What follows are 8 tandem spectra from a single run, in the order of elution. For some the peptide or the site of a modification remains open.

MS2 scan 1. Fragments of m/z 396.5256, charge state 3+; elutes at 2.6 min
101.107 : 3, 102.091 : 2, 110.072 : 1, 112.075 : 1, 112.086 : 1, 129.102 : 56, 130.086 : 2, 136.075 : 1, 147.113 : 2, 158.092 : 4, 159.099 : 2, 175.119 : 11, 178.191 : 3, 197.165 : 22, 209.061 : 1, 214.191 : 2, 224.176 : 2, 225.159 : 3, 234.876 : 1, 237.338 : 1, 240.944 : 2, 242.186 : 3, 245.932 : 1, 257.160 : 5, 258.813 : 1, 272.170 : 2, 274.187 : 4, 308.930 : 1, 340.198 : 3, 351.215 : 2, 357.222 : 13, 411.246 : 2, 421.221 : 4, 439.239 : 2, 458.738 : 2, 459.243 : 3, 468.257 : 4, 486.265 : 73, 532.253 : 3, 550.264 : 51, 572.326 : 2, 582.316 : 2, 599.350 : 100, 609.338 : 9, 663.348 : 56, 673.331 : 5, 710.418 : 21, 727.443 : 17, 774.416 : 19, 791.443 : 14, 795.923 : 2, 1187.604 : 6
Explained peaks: none
Potential peptides: no confident match

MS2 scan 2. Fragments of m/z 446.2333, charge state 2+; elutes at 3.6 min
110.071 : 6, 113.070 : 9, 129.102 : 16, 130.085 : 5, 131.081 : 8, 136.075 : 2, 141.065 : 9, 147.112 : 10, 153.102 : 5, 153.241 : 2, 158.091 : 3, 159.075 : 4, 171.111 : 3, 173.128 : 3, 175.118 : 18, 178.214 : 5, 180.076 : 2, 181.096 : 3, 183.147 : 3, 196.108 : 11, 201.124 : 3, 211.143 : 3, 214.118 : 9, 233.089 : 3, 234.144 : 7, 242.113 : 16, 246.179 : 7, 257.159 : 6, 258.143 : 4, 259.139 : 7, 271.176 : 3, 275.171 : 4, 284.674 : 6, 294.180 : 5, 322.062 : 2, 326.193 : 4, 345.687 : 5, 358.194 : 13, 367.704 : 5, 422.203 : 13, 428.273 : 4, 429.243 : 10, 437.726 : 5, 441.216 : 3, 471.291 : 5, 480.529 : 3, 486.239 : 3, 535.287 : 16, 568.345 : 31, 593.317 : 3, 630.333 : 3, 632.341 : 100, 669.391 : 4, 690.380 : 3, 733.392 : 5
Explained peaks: 147.112 y1 +K; 275.171 y2 +Q; 422.203 y3 +M[+15.9949]; 535.287 y4 +L; 632.341 y5 +P; 733.392 y6 +T; 159.075 b2 +GT; 129.102 y1-H2O; 130.085 y1-NH3; 257.159 y2-H2O; 258.143 y2-NH3; 471.291 y4-CH4SO; 568.345 y5-CH4SO; 669.391 y6-CH4SO; 358.194 y6-H2O^2+; 141.065 b2-H2O; 242.113 b3-H2O; 131.081 a2; 437.726 prec-NH3^2+; 183.147 PL-CO internal; 211.143 PL internal
Potential peptides:
1) GTTPLM[+15.9949]QK, very strong, 99%
Formula: C37H66N10O13S
Calculated monoisotopic mass: 890.4532 Da
Mass error: -1.2 ppm
Order not fixed by the main ion series: G1-T2

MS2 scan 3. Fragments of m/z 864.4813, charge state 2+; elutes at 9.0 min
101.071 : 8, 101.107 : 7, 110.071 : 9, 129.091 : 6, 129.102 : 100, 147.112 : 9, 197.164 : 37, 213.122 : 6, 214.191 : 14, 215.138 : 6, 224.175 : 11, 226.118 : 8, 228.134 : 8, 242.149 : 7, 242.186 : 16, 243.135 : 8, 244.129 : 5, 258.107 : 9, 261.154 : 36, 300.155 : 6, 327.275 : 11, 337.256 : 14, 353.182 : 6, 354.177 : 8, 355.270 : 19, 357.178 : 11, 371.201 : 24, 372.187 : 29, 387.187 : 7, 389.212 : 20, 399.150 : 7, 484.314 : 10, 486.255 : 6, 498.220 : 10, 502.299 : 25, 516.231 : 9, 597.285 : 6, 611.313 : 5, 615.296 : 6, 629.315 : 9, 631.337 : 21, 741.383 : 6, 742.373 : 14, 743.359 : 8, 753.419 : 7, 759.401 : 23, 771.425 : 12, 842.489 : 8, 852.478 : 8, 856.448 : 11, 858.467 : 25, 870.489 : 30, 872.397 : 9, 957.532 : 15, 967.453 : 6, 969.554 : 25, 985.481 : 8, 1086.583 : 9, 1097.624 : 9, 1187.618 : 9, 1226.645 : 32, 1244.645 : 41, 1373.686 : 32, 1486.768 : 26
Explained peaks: 147.112 y1 +K; 261.154 y2 +N; 389.212 y3 +Q; 502.299 y4 +I; 631.337 y5 +E; 759.401 y6 +Q; 858.467 y7 +V; 957.532 y8 +V; 1086.583 y9 +E; 1187.618 y10 +T; 1244.645 y11 +G; 1373.686 y12 +E; 1486.768 y13 +I; 242.186 b2 +KI; 355.270 b3 +I; 484.314 b4 +E; 771.425 b7 +GTE; 870.489 b8 +V; 969.554 b9 +V; 1097.624 b10 +Q; 1226.645 b11 +E; 129.102 y1-H2O; 244.129 y2-NH3; 371.201 y3-H2O; 372.187 y3-NH3; 741.383 y6-H2O; 742.373 y6-NH3; 224.175 b2-H2O; 337.256 b3-H2O; 753.419 b7-H2O; 852.478 b8-H2O; 101.107 a1; 214.191 a2; 327.275 a3; 215.138 IE-CO internal; 228.134 VQ internal; 242.149 IQ internal; 243.135 IE internal; 258.107 QE internal; 300.155 IEG internal; 357.178 VQE internal; 387.187 GTEV internal; 101.071 immonium Q
Potential peptides:
1) KIIEGTEVVQEIQNK, very strong, 99%
Formula: C75H130N20O26
Calculated monoisotopic mass: 1726.9465 Da
Mass error: +0.9 ppm
Order not fixed by the main ion series: K1-I2

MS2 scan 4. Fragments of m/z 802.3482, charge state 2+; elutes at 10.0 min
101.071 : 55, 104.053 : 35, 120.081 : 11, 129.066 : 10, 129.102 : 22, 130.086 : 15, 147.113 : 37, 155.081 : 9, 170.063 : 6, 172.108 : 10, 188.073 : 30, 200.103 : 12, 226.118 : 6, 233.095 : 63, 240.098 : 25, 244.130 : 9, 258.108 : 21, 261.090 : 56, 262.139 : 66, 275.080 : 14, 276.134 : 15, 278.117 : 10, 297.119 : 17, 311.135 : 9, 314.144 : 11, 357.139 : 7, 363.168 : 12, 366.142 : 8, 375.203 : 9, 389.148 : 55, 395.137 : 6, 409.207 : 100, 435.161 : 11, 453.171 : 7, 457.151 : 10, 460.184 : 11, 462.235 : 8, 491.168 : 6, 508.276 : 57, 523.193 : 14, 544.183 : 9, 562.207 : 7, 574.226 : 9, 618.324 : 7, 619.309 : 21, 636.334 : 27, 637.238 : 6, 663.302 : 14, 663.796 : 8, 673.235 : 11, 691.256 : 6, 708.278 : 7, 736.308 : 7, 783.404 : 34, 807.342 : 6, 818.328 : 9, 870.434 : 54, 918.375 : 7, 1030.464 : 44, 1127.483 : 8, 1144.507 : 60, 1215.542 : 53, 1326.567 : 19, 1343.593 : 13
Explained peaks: 147.113 y1 +K; 262.139 y2 +D; 409.207 y3 +F; 508.276 y4 +V; 636.334 y5 +Q; 783.404 y6 +F; 870.434 y7 +S; 1030.464 y8 +C[+57.0215]; 1144.507 y9 +N; 1215.542 y10 +A; 1343.593 y11 +Q; 261.090 b2 +ME; 389.148 b3 +Q; 460.184 b4 +A; 574.226 b5 +N; 129.102 y1-H2O; 130.086 y1-NH3; 244.130 y2-H2O; 618.324 y5-H2O; 619.309 y5-NH3; 1127.483 y9-NH3; 1326.567 y11-NH3; 663.302 y11-H2O^2+; 663.796 y11-NH3^2+; 233.095 a2; 172.108 QA-CO internal; 200.103 QA internal; 240.098 EQ-H2O internal; 258.108 EQ internal; 275.080 NC[+57.0215] internal; 276.134 FQ internal; 314.144 QAN internal; 363.168 SFQ internal; 375.203 FQV internal; 395.137 C[+57.0215]SF internal; 462.235 SFQV internal; 523.193 C[+57.0215]SFQ internal; 101.071 immonium Q; 104.053 immonium M; 120.081 immonium F
Potential peptides:
1) MEQANC[+57.0215]SFQVFDK, very strong, 99%
Formula: C68H102N18O23S2
Calculated monoisotopic mass: 1602.6807 Da
Mass error: +0.7 ppm
Order not fixed by the main ion series: M1-E2

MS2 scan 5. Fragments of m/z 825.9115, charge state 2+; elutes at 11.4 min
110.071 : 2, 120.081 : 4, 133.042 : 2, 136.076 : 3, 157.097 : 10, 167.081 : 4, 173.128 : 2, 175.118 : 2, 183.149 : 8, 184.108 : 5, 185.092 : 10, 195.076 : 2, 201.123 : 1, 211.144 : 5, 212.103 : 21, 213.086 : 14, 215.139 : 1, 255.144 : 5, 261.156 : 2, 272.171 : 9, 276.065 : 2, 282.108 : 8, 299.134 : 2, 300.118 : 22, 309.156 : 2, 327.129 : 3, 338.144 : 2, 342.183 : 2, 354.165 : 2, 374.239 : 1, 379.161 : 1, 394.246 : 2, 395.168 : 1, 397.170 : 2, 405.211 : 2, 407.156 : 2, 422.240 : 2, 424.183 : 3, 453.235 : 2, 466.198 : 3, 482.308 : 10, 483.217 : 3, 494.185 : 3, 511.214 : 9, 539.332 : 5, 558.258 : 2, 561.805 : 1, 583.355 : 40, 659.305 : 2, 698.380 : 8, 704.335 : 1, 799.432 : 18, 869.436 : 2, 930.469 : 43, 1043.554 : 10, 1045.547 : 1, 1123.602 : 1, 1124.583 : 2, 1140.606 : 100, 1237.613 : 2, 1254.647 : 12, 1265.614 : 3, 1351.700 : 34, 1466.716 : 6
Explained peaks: 175.118 y1 +R; 272.171 y2 +P; 482.308 y4 +PI; 583.355 y5 +T; 698.380 y6 +D; 799.432 y7 +T; 930.469 y8 +M; 1043.554 y9 +I; 1140.606 y10 +P; 1254.647 y11 +N; 1351.700 y12 +P; 1466.716 y13 +D; 185.092 b2 +SP; 300.118 b3 +D; 397.170 b4 +P; 511.214 b5 +N; 255.144 y2-NH3; 561.805 y10-H2O^2+; 1237.613 y11-NH3; 167.081 b2-H2O; 282.108 b3-H2O; 379.161 b4-H2O; 494.185 b5-NH3; 157.097 a2; 483.217 a5; 183.149 PI-CO internal; 184.108 PN-CO internal; 211.144 PI internal; 212.103 PN internal; 213.086 PD internal; 309.156 PNP internal; 327.129 DPN internal; 342.183 PIM internal; 422.240 PNPI internal; 424.183 PDPN internal; 558.258 PIMTD internal; 659.305 PIMTDT internal
Potential peptides:
1) SPDPNPIMTDTPIPR, very strong, 99%
Formula: C71H115N19O24S
Calculated monoisotopic mass: 1649.8083 Da
Mass error: +0.1 ppm
Order not fixed by the main ion series: S1-P2, P12-I13

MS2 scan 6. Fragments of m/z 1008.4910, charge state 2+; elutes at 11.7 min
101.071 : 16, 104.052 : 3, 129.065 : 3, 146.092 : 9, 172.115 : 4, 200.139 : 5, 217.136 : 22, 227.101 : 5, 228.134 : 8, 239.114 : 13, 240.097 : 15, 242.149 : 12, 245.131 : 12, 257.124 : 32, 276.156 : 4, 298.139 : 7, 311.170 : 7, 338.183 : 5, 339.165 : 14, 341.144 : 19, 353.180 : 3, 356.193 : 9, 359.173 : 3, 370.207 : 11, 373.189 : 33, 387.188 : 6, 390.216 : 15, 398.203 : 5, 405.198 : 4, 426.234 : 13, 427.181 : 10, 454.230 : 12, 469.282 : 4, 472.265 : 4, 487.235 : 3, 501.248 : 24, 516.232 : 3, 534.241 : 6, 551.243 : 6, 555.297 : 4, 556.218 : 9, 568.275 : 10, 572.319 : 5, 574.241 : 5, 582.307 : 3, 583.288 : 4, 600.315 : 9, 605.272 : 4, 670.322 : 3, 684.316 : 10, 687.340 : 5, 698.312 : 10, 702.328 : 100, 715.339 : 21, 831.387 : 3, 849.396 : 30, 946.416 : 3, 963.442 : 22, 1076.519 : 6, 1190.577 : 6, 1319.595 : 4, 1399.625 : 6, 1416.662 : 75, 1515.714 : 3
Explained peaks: 276.156 y2 +EK; 405.198 y3 +E; 534.241 y4 +E; 605.272 y5 +A; 702.328 y6 +P; 849.396 y7 +F; 963.442 y8 +N; 1076.519 y9 +I; 1190.577 y10 +N; 1319.595 y11 +E; 1416.662 y12 +P; 1515.714 y13 +V; 245.131 b2 +ML; 373.189 b3 +Q; 501.248 b4 +Q; 600.315 b5 +V; 387.188 y3-H2O; 516.232 y4-H2O; 684.316 y6-H2O; 831.387 y7-H2O; 946.416 y8-NH3; 1399.625 y12-NH3; 582.307 b5-H2O; 583.288 b5-NH3; 217.136 a2; 572.319 a5; 200.139 QV-CO internal; 227.101 PE internal; 228.134 QV internal; 242.149 LQ internal; 257.124 QQ internal; 298.139 PAE internal; 341.144 PEN internal; 356.193 QQV internal; 359.173 NFP internal; 370.207 LQQ internal; 427.181 PAEE internal; 454.230 QVPE internal; 568.275 PENIN internal; 715.339 PENINF internal; 101.071 immonium Q; 104.052 immonium M
Potential peptides:
1) MLQQVPENINFPAEEEK, very strong, 99%
Formula: C88H138N22O30S
Calculated monoisotopic mass: 2014.9670 Da
Mass error: +0.2 ppm
Order not fixed by the main ion series: M1-L2, E16-K17

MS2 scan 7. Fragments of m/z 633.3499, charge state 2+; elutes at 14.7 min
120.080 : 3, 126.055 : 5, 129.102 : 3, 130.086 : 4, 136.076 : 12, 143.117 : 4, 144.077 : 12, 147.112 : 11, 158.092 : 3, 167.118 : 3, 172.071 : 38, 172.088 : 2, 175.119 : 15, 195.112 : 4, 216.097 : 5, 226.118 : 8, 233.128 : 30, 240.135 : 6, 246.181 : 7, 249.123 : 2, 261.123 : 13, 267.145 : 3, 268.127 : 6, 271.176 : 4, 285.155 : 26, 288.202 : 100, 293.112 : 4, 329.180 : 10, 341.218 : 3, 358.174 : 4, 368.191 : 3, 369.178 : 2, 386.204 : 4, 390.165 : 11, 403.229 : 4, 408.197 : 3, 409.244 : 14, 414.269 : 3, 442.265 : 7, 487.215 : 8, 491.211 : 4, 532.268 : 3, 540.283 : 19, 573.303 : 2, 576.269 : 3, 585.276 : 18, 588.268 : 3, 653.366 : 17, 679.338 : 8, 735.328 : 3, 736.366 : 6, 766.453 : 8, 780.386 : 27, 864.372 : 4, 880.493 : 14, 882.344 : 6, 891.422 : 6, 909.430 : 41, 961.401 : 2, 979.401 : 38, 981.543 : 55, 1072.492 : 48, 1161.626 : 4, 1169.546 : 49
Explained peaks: 147.112 y1 +K; 246.181 y2 +V; 409.244 y3 +Y; 540.283 y4 +M; 653.366 y5 +L; 766.453 y6 +L; 880.493 y7 +N; 981.543 y8 +T; 172.071 b2 +NG; 285.155 b3 +I; 386.204 b4 +T; 129.102 y1-H2O; 130.086 y1-NH3; 267.145 b3-H2O; 268.127 b3-NH3; 368.191 b4-H2O; 369.178 b4-NH3; 144.077 a2; 329.180 ITN internal; 341.218 NLL internal; 408.197 LMY internal; 442.265 ITNL internal; 136.076 immonium Y
Potential peptides:
1) NGITNLLMYVK, very strong, 99%
Formula: C57H96N14O16S
Calculated monoisotopic mass: 1264.6849 Da
Mass error: +0.2 ppm
Order not fixed by the main ion series: N1-G2

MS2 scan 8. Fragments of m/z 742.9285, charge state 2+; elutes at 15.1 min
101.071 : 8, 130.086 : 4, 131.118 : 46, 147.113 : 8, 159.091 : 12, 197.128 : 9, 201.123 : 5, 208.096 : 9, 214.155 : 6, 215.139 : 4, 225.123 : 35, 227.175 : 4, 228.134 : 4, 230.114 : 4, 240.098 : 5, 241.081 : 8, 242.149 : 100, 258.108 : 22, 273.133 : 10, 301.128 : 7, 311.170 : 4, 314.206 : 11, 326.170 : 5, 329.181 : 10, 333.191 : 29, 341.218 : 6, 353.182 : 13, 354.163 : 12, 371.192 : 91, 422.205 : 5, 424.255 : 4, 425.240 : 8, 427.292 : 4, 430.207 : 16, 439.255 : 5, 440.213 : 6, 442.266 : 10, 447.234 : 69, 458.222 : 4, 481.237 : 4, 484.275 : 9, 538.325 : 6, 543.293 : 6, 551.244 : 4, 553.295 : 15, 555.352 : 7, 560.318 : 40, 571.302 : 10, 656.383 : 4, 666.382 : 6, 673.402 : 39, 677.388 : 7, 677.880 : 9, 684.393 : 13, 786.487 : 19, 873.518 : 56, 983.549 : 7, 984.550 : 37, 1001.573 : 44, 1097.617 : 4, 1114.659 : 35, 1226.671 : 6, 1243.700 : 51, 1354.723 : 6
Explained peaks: 147.113 y1 +K; 333.191 y2 +W; 447.234 y3 +N; 560.318 y4 +I; 673.402 y5 +L; 786.487 y6 +L; 873.518 y7 +S; 1001.573 y8 +Q; 1114.659 y9 +I; 1243.700 y10 +E; 242.149 b2 +LQ; 371.192 b3 +E; 484.275 b4 +I; 130.086 y1-NH3; 430.207 y3-NH3; 543.293 y4-NH3; 984.550 y8-NH3; 1226.671 y10-NH3; 1354.723 y11-NH3; 225.123 b2-NH3; 353.182 b3-H2O; 354.163 b3-NH3; 214.155 a2; 201.123 SL internal; 227.175 LL internal; 228.134 IN internal; 230.114 QE-CO internal; 240.098 QE-H2O internal; 258.108 QE internal; 273.133 NW-CO internal; 301.128 NW internal; 311.170 IQS-H2O internal; 314.206 SLL internal; 329.181 IQS internal; 341.218 LIN internal; 427.292 SLLI internal; 442.266 IQSL internal; 458.222 EIQS internal; 101.071 immonium Q; 159.091 immonium W
Potential peptides:
1) LQEIQSLLINWK, very strong, 99%
Formula: C69H113N17O19
Calculated monoisotopic mass: 1483.8399 Da
Mass error: +1.7 ppm
Order not fixed by the main ion series: L1-Q2

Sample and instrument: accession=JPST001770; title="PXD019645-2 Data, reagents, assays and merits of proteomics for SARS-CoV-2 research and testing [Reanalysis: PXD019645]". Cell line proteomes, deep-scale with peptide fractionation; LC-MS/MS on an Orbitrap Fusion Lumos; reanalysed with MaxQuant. Digest: trypsin. Which instrument? Orbitrap Fusion Lumos.